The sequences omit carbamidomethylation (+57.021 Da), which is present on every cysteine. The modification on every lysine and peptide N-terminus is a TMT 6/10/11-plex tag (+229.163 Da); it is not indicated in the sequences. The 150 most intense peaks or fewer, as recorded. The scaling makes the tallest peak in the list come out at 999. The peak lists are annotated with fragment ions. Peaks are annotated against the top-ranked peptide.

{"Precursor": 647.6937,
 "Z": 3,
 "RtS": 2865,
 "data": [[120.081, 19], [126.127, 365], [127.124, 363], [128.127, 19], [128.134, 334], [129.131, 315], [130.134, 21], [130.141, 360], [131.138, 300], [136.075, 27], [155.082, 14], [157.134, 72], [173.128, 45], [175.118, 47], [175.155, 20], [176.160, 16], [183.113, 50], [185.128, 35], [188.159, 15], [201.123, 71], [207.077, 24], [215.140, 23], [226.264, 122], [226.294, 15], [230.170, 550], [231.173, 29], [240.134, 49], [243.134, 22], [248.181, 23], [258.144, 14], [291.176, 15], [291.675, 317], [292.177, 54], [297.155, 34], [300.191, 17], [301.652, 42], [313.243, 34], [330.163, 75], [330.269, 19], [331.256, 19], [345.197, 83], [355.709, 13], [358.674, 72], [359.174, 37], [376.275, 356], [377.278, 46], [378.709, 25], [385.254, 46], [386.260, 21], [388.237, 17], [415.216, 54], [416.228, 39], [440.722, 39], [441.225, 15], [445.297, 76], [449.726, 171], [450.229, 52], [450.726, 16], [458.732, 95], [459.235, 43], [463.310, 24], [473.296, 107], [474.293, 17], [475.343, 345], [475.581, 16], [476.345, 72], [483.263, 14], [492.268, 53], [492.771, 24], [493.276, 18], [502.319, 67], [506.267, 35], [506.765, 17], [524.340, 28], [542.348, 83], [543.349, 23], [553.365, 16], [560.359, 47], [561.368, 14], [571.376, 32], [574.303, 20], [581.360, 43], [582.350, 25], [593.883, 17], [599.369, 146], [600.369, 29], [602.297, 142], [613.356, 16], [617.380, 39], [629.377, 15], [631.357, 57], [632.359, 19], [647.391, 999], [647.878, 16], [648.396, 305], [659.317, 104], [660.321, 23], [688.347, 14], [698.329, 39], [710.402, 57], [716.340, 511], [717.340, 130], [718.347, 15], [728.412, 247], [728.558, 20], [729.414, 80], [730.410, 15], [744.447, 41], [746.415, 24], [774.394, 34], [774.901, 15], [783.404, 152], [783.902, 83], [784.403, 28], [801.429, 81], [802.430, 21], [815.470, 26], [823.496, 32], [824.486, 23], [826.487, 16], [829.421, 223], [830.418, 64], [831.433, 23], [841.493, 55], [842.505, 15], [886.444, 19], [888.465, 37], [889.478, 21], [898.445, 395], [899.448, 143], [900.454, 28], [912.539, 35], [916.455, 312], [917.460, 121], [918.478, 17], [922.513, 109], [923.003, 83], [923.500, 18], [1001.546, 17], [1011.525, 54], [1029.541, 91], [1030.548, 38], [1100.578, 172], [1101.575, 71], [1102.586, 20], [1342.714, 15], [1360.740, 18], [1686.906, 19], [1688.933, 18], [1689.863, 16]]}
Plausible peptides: unidentified

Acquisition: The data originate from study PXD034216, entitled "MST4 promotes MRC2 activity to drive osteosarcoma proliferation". Organism(s): Homo sapiens. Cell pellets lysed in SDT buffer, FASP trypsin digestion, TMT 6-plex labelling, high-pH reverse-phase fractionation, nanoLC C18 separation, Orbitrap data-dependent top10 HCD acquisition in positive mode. Sample details: strain: SaOS-2; material: osteosarcoma cells; tmt mix: MST4 overexpression and empty vector control, three replicates each. Peptides were produced with trypsin as the protease. Fragmentation by HCD; spectra measured on Orbitrap Fusion.